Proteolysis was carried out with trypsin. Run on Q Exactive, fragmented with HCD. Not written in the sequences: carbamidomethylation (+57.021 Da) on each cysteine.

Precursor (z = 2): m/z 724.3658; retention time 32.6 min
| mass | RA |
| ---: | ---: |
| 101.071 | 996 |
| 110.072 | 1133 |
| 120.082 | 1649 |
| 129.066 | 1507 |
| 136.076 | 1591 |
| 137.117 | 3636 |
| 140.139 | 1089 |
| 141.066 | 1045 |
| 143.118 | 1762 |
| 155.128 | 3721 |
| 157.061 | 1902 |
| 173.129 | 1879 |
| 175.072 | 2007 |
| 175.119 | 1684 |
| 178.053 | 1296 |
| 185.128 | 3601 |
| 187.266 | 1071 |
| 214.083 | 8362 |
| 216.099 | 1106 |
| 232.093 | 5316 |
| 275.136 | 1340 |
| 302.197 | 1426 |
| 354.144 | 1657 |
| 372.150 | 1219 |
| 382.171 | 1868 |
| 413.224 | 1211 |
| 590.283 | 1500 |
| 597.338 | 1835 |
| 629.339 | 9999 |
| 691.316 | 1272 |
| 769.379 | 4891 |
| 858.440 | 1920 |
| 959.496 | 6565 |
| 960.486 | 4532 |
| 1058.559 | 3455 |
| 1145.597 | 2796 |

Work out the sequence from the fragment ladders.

The 2+ precursor ion, m/z 724.3658, has neutral mass 1446.717 Da.

y-ion ladder, read starting at the C-terminus, from H2O plus a proton (19.018):
y1 155.128: +136.110 = K(+8.01)
y2 302.197: +147.069 = F
y 629.339: +327.142 = a gap that this step does not resolve
y 858.440: +229.101 = tentatively Q + T, order unknown
y 959.496: +101.056 = T
y 1058.559: +99.063 = V
y 1145.597: +87.038 = S
Delta (MH+ - last y): 302.13 = a gap that this step does not resolve

From the N-terminus, the b series, with one proton (1.007) as its origin:
b2 175.072: +174.065 = a gap consistent with S + S
b3 232.093: +57.021 = G
b 590.283: +358.190 = a gap that this step does not resolve

b 232.093 plus y 1145.597 differs from the neutral mass plus two protons by 71.04 = A

Reading, N- to C-terminus: [gap 174.065]GASVT[gap 229.101][gap 327.142]FK(+8) (unresolved stretches are given as masses).

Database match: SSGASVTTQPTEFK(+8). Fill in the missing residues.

174.065 Da is SS, whose residues add up to 174.064.
229.101 Da is TQ, whose residues add up to 229.106.
327.142 Da is PTE, whose residues add up to 327.143.
The peptide's calculated mass is 1446.708 Da.

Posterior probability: 99%
Interpreted peaks:
m/z 629.34: y5
m/z 214.08: b3-H2O
m/z 959.50: y8
m/z 232.09: b3
m/z 155.13: y1
m/z 137.12: y1-H2O
m/z 1058.56: y9
m/z 1145.60: y10
m/z 175.07: b2
m/z 858.44: y7
m/z 157.06: b2-H2O
m/z 120.08: imm. F
m/z 129.07: internal GA
m/z 590.28: b7
m/z 302.20: y2
m/z 372.15: b5-H2O
m/z 413.22: y3-H2O
m/z 216.10: internal SGA
m/z 101.07: imm. Q